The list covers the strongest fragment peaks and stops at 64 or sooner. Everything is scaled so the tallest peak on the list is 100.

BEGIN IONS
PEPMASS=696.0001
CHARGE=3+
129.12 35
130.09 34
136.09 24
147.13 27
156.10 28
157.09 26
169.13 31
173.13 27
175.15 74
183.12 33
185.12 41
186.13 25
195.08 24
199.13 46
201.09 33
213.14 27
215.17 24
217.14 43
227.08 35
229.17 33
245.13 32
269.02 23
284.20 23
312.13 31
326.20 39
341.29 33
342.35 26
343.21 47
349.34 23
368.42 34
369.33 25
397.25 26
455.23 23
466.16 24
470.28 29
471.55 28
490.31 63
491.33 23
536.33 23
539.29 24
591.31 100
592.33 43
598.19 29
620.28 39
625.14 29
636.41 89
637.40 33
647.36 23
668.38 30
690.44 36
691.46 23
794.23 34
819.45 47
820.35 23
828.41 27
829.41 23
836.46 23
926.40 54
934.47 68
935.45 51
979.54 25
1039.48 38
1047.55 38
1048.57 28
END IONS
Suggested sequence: KGS[Phospho]ISDGSNILDEVTFPAR (possible, 60%) or KGSIS[Phospho]DGSNILDEVTFPAR (unlikely, 35%)
The peaks do not settle the modification site.
Protein: Membrane protein MLC1 (Mlc1, Q8VHK5)
Organism: Mus musculus
Fragment assignments (best match): 169.13 -> b2-NH3+, 175.15 -> y1+, 343.21 -> y3+, 466.16 -> b4+, 471.55 -> b10-H3PO4++, 490.31 -> y4+, 491.33 -> y4+ M+1, 536.33 -> b5-NH3+, 591.31 -> y5+, 592.33 -> y5+ M+1, 668.38 -> b6+, 690.44 -> y6+, 819.45 -> y7+, 820.35 -> y7+ M+1, 828.41 -> b9-H3PO4+, 926.40 -> b9+, 934.47 -> y8+, 935.45 -> y8+ M+1, 979.54 -> y18++, 1039.48 -> b10+, 1047.55 -> y9+, 1048.57 -> y9+ M+1

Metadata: The sample under study is from Mus musculus. The mass spectrometer used for acquisition was Orbitrap Fusion Lumos. Expect fragment mass errors of up to 0.5 m/z.